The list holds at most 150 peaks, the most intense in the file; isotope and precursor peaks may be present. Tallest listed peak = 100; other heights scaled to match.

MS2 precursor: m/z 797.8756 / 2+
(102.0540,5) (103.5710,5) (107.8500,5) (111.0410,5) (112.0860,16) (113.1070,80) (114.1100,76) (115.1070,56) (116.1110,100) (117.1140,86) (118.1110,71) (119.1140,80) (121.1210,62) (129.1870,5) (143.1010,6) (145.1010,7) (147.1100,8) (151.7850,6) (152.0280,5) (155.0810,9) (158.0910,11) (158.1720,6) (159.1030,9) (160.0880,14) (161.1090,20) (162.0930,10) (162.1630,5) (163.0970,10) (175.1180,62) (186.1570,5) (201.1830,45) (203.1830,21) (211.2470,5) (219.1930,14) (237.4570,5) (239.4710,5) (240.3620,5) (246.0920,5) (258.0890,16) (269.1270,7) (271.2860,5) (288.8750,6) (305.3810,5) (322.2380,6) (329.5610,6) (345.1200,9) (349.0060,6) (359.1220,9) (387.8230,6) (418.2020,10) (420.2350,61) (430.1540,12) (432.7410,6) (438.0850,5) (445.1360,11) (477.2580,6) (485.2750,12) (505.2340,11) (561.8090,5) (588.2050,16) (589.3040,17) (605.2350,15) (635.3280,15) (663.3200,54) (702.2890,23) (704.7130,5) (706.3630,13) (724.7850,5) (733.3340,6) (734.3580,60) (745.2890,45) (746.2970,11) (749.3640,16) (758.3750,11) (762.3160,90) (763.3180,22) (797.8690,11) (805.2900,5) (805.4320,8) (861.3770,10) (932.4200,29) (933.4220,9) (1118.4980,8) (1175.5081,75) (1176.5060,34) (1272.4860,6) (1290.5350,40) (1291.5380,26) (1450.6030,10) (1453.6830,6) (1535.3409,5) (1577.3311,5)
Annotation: y1 at 175.12; y4 at 418.20; y5 at 505.23; y8 at 762.32; y9 at 861.38; y10 at 932.42; y13 at 1175.51; b1 at 420.24; b2 at 477.26; b4 at 663.32; b5 at 734.36; y1-17 at 158.09; y8-17 at 745.29; a4 at 635.33; a5 at 706.36; precursor(2+) at 797.87; internal PG at 155.08; internal PGC at 258.09; internal PGCS at 345.12; imm. E at 102.05; imm. R-17 at 112.09; reporter ion at 113.11; reporter ion at 114.11; reporter ion at 115.11; reporter ion at 116.11; reporter ion at 117.11; reporter ion at 118.11; reporter ion at 119.11; reporter ion at 121.12; y8-17 M+1 at 746.30; y8 M+1 at 763.32; y10 M+1 at 933.42; y13 M+1 at 1176.51
Proposed peptide: [+304.2054]-DGGEAVPGCSGGER
Confidence in the match: 99%
Other possibilities: none
Formula: C56[13C]7H103N20[15N]O25S; Calculated monoisotopic mass: 1593.7360 Da; Matched intensity: 69%; Bond coverage: 8 of 13; Observed mass: 1593.737 Da; Residues whose order the peaks leave open: G3-E4, P7-C9, G11-E13

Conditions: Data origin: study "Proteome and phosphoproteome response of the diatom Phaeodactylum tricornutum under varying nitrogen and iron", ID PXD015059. Source species: Phaeodactylum tricornutum. Sample details: material: cells. Peptides were generated by digestion with trypsin. The mass spectrometer used for acquisition was LTQ Orbitrap Velos.